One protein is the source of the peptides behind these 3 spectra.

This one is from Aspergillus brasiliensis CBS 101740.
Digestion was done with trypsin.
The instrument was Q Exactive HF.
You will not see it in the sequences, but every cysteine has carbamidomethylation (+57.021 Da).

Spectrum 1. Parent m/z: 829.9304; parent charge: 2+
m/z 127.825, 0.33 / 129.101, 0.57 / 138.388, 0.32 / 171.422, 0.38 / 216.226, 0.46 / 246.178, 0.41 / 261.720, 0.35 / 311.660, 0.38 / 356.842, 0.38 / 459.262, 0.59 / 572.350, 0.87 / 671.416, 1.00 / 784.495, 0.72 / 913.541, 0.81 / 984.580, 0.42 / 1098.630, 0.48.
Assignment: LADNM(ox)NAEIVLGNIR 99%
Peaks accounted for:
459.262  y4
572.350  y5
671.416  y6
784.495  y7
913.541  y8
984.580  y9
1098.630  y10

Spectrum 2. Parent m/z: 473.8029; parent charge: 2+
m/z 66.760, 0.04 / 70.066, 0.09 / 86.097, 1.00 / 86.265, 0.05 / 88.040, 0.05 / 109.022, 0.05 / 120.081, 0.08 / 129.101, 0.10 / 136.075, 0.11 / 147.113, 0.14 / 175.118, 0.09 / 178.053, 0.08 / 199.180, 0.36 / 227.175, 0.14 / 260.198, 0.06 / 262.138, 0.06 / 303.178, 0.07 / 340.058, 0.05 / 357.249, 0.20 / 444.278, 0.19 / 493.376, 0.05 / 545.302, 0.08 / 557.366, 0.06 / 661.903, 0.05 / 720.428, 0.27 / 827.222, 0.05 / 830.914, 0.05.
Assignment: IIYISPLK 99%
Peaks accounted for:
70.066  immonium P
86.097  immonium L/I
129.101  y1-18
136.075  immonium Y
147.113  y1
199.180  a2
227.175  b2
260.198  y2
357.249  y3
444.278  y4
557.366  y5
720.428  y6

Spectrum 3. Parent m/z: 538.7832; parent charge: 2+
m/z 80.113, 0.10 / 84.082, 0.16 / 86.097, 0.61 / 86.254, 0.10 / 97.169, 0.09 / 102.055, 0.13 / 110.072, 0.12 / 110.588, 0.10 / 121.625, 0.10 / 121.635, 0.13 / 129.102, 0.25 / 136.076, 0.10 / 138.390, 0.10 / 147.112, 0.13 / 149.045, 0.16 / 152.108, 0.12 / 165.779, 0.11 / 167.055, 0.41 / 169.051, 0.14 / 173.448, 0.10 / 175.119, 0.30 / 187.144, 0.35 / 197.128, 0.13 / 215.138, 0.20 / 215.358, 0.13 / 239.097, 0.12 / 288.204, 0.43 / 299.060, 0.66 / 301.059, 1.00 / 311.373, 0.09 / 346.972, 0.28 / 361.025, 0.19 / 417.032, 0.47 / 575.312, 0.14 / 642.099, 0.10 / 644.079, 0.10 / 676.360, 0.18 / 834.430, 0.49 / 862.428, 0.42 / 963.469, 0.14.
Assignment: LTGETTADLR 99%
Peaks accounted for:
86.097  immonium L/I
102.055  immonium E
175.119  y1
187.144  a2
197.128  b2-18
215.138  b2
288.204  y2
575.312  y5
676.360  y6
862.428  y8
963.469  y9

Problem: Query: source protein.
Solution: RNA helicase (ASPBRDRAFT_42964, A0A1L9UIZ0).